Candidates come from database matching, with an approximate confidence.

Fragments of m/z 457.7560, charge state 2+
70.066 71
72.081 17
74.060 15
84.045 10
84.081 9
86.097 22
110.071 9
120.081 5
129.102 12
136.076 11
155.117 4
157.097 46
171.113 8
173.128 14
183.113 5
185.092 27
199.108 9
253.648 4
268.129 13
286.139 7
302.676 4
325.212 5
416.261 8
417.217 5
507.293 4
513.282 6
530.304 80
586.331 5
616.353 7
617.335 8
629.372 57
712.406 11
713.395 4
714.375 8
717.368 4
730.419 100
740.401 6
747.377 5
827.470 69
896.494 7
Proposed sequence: SPTVNQRL
Conf.: 99%
Calculated mass: 913.4981 Da; Intensity explained: 80%; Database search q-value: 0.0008; Source protein: Lanosterol 14-alpha demethylase (CYP51A1, Q16850); Protein's organism: Homo sapiens; Measured neutral mass: 913.497 Da; Order taken from the database: Q6-L8
What each peak is: {"y3": 416.26, "y4": 530.30, "y5": 629.37, "y6": 730.42, "y7": 827.47, "b2": 185.09, "b3": 286.14, "y4-NH3": 513.28, "y6-H2O": 712.41, "y6-NH3": 713.40, "b3-H2O": 268.13, "a2": 157.10, "PT-CO internal": 171.11, "PT internal": 199.11, "P immonium": 70.07, "V immonium": 72.08, "T immonium": 74.06, "Q-NH3 immonium": 84.05, "L/I immonium": 86.10}

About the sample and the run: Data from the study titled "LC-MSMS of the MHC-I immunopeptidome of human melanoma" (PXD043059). Derived from Homo sapiens. Sample conditions: extract: MHC class I immunoprecipitated peptides. Protease digestion: not performed. Source instrument: orbitrap.